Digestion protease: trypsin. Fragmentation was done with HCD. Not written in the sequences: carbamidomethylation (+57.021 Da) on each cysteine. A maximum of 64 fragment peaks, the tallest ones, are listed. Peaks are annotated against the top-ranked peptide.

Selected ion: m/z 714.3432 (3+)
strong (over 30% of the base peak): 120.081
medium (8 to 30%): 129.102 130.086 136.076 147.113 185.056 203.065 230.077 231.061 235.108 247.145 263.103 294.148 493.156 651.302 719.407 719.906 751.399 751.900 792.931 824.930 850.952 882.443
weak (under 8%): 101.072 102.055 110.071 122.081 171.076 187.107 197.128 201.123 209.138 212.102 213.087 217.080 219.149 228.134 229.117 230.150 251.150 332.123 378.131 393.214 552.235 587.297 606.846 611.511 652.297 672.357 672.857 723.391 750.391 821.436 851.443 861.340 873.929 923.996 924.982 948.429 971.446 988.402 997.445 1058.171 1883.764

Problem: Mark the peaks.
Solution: 110.071 imm(H), 120.081 imm(F), 129.102 y1-H2O, 130.086 y1-NH3, 147.113 y1, 201.123 internal TV, 203.065 a2, 230.150 y2-CH4SO, 231.061 b2, 235.108 internal DF-CO, 263.103 internal DF, 294.148 y2, 378.131 b3, 393.214 y3, 493.156 b4, 606.846 y11(2+), 672.357 y12(2+), 672.857 y12(2+)+i, 751.399 y14(2+), 751.900 y14(2+)+i, 792.931 y15-CH4SO(2+), 824.930 y15(2+), 873.929 y16-NH3(2+), 882.443 y16(2+)

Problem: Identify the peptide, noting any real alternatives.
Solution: {"DDFDFGTMGHVIRGTVVM[Oxidation]K": 0.99}

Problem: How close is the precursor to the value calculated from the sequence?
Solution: Error -0.2 ppm vs. calculated m/z 714.3433.

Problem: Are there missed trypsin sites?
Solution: missed=1; after R13.